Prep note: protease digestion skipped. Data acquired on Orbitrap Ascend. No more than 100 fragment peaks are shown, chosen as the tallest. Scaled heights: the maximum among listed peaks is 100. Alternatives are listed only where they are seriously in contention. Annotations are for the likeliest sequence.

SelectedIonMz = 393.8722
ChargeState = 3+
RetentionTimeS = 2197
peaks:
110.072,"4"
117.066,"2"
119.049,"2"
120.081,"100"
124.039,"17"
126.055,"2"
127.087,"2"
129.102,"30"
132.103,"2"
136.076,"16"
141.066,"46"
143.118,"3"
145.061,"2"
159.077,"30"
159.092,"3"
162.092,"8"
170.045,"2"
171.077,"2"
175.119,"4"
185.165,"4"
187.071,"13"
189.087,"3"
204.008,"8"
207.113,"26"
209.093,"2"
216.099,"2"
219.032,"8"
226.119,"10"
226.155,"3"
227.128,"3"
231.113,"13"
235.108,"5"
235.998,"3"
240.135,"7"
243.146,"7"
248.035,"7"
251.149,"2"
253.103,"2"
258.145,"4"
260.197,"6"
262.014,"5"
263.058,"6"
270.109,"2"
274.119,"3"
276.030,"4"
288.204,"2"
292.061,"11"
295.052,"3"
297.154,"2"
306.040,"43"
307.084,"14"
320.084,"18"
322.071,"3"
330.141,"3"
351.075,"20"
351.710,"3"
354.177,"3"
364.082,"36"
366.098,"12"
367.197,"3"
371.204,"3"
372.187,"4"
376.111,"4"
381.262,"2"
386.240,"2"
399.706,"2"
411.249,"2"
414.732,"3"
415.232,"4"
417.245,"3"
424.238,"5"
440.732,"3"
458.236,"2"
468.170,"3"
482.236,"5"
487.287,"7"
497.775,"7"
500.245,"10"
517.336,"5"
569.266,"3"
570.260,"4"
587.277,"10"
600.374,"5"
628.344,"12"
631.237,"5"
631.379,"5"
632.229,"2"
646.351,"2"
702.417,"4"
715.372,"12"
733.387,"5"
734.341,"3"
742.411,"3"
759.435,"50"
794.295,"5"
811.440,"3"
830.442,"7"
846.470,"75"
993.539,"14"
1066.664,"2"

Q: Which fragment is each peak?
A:
120.08: F immonium
846.47: y(8)
759.44: y(7)
159.08: a(2)
993.54: y(9)
187.07: b(2)
260.20: y(2)
631.38: y(5)
517.34: y(4)
372.19: int NKE
702.42: y(6)
351.71: y(6) 2+
330.14: int SGAN
354.18: int NKE-H2O
414.73: y(8)-H2O 2+
371.20: int GANK
742.41: y(7)-NH3
386.24: int KEK
132.10: y(1)
216.10: int SGA

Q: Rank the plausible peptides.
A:
* GEFSGANKEKL (prob. 99%)